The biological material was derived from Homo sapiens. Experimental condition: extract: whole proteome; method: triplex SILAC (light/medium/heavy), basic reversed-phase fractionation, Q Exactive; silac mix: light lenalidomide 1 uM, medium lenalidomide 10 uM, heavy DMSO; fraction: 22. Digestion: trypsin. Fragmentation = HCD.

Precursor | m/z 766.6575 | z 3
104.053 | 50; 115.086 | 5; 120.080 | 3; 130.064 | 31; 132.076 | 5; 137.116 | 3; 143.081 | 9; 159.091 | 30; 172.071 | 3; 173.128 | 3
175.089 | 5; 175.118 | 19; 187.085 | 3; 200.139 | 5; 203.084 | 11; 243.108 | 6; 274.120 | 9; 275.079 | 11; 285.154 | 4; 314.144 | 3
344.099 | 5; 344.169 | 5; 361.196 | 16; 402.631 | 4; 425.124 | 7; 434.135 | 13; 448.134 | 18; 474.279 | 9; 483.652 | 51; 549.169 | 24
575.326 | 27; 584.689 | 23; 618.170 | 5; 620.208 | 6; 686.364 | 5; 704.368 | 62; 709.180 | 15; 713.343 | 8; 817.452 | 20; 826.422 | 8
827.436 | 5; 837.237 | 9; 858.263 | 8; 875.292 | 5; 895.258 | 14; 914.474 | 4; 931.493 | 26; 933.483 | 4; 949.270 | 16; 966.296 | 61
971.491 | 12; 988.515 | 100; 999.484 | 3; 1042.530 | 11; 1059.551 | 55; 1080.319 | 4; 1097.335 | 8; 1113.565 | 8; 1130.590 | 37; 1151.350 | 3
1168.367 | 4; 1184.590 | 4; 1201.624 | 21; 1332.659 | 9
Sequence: NC[Carbamidomethyl]NC[Carbamidomethyl]C[Carbamidomethyl]WAMAAAGNIETLWR (prob. 99%)
Backbone bonds with an ion: 15 of 18
Peak assignments:
104.053,imm M
115.086,int. AA-CO
143.081,int. AA
159.091,imm W
172.071,int. GN
175.089,int. AM-CO
175.118,y1
203.084,int. AM
243.108,int. AGN
274.120,int. AMA
275.079,b2
285.154,int. GNI
314.144,int. AAGN
344.169,y2-NH3
361.196,y2
474.279,y3
575.326,y4
686.364,y5-H2O
704.368,y5
709.180,b5
817.452,y6
895.258,b6
914.474,y7-NH3
931.493,y7
949.270,b7-NH3
966.296,b7
971.491,y8-NH3
988.515,y8
1042.530,y9-NH3
1059.551,y9
1097.335,b8
1113.565,y10-NH3
1130.590,y10
1151.350,b9-NH3
1168.367,b9
1184.590,y11-NH3
1201.624,y11
1332.659,y12